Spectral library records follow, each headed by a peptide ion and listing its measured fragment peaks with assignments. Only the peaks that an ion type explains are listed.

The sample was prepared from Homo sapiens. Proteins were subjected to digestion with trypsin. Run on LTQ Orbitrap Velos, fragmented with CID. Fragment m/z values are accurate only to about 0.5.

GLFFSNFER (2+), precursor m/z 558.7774
290.14;37% "a3"
304.19;2% "y2"
318.11;21% "b3"
451.31;4% "y3"
473.82;3% "y7²⁺"
550.03;16% "precursor-H2O²⁺"
781.42;3% "y6-H2O"
782.45;6% "y6-NH3"
783.36;1% "y6-NH3 isotope"
799.41;100% "y6"
800.42;20% "y6 isotope"
946.46;22% "y7"
947.56;5% "y7 isotope"
Confidence: very high, 99%